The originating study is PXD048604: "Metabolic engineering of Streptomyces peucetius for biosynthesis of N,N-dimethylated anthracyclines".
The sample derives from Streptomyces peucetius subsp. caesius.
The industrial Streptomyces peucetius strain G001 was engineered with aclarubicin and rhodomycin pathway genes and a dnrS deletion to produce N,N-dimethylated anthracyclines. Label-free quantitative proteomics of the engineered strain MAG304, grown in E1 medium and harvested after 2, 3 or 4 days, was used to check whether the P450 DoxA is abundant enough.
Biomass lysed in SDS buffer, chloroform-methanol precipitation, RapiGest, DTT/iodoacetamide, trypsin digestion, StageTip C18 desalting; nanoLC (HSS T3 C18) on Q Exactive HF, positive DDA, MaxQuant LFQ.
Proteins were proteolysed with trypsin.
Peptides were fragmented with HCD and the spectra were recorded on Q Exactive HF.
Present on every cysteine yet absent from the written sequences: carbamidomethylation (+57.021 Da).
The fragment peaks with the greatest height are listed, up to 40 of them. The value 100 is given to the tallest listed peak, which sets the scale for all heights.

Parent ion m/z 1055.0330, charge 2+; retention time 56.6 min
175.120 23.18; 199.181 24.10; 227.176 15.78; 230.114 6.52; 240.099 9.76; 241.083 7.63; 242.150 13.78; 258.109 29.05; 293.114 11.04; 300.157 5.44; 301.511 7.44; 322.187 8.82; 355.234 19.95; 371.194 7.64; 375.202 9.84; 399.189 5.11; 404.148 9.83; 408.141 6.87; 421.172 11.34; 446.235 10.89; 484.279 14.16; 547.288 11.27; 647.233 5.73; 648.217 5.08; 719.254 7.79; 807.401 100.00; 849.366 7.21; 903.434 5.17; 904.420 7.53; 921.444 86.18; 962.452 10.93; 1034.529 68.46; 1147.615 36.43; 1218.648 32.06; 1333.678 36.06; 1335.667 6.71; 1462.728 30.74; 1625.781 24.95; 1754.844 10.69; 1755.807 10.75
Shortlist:
1. LIQEYEDALLNPYTAAER: 0.99
Mods: none
Monoisotopic mass: 2108.0426 Da
Precursor error: +4.2 ppm
Taxon: Streptomyces peucetius
Observed mass: 2108.051 Da
Stretches of unproven order: P12-Y13, A16-E17
Peak identities: y1 = 175.120, y3 = 375.202, y4 = 446.235, y5 = 547.288, y7 = 807.401, y8 = 921.444, y9 = 1034.529, y10 = 1147.615, y11 = 1218.648, y12 = 1333.678, y13 = 1462.728, y14 = 1625.781, y15 = 1754.844, b2 = 227.176, b3 = 355.234, b4 = 484.279, b8 = 962.452, y8-H2O = 903.434, y8-NH3 = 904.420, a2 = 199.181, internal-QE-CO = 230.114, internal-QE-H2O = 240.099, internal-IQ = 242.150, internal-QE = 258.109, internal-EY = 293.114, internal-DAL = 300.157, internal-IQE = 371.194, internal-YED = 408.141, internal-QEY = 421.172